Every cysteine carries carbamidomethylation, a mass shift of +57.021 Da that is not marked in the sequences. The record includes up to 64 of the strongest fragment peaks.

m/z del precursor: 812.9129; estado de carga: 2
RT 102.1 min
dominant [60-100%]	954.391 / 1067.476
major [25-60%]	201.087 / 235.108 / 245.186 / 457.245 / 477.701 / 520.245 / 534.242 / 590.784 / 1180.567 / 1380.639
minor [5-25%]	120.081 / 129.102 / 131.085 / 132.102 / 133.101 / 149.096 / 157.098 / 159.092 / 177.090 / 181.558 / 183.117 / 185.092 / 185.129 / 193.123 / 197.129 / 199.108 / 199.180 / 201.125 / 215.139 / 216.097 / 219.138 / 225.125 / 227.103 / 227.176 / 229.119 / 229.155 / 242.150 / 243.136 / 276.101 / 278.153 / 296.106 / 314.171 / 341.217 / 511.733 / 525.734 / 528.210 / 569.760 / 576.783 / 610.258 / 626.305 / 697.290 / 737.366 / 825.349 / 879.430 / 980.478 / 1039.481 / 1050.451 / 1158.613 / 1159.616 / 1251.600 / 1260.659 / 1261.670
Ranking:
1. SQEQHSQELLAELL: confident
Calculated mass: 1623.8104 Da; Error: +0.5 ppm; Taxon: Homo sapiens; Order taken from the database: S1-Q2, E3-H5
Interpreted peaks: 1067.476: b9 | 954.391: b8 | 534.242: b9 2+ | 1380.639: b12 | 1180.567: b10 | 245.186: y2 | 590.784: b10 2+ | 477.701: b8 2+ | 201.087: AE internal | 1251.600: b11 | 215.139: EL-CO internal | 525.734: b9-NH3 2+ | 243.136: EL internal | 185.129: LA internal | 610.258: b5 | 825.349: b7 | 314.171: LAE internal | 216.097: b2 | 1050.451: b9-NH3 | 227.176: y2-H2O | 626.305: b11 2+ | 1039.481: a9 | 132.102: y1 | 697.290: b6 | 225.125: EL-H2O internal

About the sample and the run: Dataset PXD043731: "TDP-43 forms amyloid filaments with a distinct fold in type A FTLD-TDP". organism=Homo sapiens. The protease used was chymotrypsin. Instrument: Orbitrap Eclipse; fragmentation: HCD.